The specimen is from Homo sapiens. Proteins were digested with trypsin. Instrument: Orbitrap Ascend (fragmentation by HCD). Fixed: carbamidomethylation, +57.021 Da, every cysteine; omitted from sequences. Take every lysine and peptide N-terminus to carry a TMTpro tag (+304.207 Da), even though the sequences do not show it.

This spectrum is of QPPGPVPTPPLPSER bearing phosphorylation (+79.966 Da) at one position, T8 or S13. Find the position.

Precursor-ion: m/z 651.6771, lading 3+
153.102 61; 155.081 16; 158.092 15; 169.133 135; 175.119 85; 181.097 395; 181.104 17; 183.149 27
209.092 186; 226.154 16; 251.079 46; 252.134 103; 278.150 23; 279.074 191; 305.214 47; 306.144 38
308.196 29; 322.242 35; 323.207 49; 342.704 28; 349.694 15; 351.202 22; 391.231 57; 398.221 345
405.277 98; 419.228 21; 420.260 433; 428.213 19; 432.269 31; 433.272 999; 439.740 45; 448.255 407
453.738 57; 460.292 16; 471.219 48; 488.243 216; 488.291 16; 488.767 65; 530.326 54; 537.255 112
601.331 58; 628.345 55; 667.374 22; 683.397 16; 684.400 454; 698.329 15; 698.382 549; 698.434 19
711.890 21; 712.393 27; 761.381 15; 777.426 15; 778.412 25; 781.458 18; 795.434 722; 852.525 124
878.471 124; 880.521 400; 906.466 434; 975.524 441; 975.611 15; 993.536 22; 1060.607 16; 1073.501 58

Modification at T8 explains y7++ at 398.221, y6+ at 698.382 and y7+ at 795.434; modification at S13 does not. The modification is on T8: QPPGPVPT[Phospho]PPLPSER.

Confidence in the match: very high, 99%
Annotated peaks: int. PG 155.081, y1-NH3+ 158.092, y1+ 175.119, int. PT[Phospho]-CO 251.079, int. PPG 252.134, int. PT[Phospho] 279.074, whole tag 305.214, int. PPL 308.196, y6++ 349.694, int. PGPV 351.202, y7++ 398.221, a1+ 405.277, b1+ 433.272, y8-H3PO4++ 439.740, int. PPGPV 448.255, y4-NH3+ 471.219, y4+ 488.243, b2+ 530.326, y9++ 537.255, y5+ 601.331, b4-NH3+ 667.374, b4+ 684.400, y6+ 698.382, y14-H3PO4++ 711.890, y14-H3PO4++ iso1 712.393, y7-H2O+ 777.426, y7-NH3+ 778.412, b5+ 781.458, y7+ 795.434, a6+ 852.525, y8-H3PO4+ 878.471, b6+ 880.521, y9-H3PO4+ 975.524, b8-H3PO4+ 1060.607, y9+ 1073.501